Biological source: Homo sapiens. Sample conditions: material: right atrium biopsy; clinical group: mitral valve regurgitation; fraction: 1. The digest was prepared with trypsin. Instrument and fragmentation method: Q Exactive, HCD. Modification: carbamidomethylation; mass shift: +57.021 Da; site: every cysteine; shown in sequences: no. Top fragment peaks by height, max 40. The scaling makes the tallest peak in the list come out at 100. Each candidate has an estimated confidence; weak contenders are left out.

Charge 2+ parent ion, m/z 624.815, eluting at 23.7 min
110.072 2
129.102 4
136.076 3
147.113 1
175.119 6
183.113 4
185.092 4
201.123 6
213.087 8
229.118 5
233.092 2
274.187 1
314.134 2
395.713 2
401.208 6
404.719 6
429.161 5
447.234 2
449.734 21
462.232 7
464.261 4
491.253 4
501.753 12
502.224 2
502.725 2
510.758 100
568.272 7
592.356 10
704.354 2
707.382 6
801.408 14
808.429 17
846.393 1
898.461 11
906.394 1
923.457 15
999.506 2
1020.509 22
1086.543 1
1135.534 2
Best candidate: LDPDTDKW(kyn)VR 0.90
PTMs: oxidation to kynurenine on W8
Chemical formula: C54H85N15O19
Species: Homo sapiens
Precursor neutral mass: 1247.615 Da
Matched peaks:
mz,ion
510.758,y8++
1020.509,y8
808.429,y6
923.457,y7
501.753,y8-H2O++
592.356,y4
213.087,DP internal
462.232,y7++
568.272,y9++
201.123,a2
175.119,y1
707.382,y5
404.719,y6++
229.118,b2
429.161,DPDT internal
464.261,y3
185.092,DP-CO internal
314.134,PDT internal
447.234,y3-NH3
395.713,y6-H2O++
1135.534,y9
274.187,y2